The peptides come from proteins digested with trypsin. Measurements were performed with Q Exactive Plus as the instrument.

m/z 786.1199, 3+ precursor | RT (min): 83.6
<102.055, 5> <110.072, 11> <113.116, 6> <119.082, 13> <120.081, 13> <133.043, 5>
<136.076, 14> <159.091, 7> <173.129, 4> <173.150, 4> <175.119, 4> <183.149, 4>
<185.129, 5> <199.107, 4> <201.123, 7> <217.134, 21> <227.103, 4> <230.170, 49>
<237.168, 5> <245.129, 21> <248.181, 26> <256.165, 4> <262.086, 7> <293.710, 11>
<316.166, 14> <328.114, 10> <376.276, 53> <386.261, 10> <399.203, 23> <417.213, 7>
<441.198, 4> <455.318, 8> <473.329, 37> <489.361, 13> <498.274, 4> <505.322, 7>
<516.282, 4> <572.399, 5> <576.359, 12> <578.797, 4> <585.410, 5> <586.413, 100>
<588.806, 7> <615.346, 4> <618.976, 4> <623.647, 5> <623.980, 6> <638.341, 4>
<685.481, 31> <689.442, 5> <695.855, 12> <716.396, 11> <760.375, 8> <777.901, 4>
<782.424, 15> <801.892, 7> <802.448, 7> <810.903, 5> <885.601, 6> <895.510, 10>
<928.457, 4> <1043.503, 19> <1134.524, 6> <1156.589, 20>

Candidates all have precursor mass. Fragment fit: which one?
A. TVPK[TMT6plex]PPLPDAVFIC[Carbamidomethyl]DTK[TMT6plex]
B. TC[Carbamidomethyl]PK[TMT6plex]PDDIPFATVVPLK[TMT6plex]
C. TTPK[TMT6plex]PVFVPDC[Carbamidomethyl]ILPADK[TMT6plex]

Answer: B
Matched b and y ion counts: 2 for A, 11 for B and 1 for C.

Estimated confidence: 99%
Explained peaks: 120.081 -> F immonium | 133.043 -> C(cam) immonium | 230.170 -> whole tag | 262.086 -> b2 | 293.710 -> y3^2 | 316.166 -> internal PFA | 328.114 -> internal PDD | 376.276 -> y1 | 417.213 -> internal PFAT | 441.198 -> internal PDDI | 489.361 -> y2 | 516.282 -> internal PFATV | 578.797 -> b8^2 | 586.413 -> y3 | 615.346 -> internal C[Carbamidomethyl]PK[TMT6plex] | 685.481 -> y4 | 716.396 -> b4 | 777.901 -> b12-H2O^2 | 782.424 -> internal PK[TMT6plex]PDD | 885.601 -> y6 | 895.510 -> internal PK[TMT6plex]PDDI | 1043.503 -> b7 | 1156.589 -> b8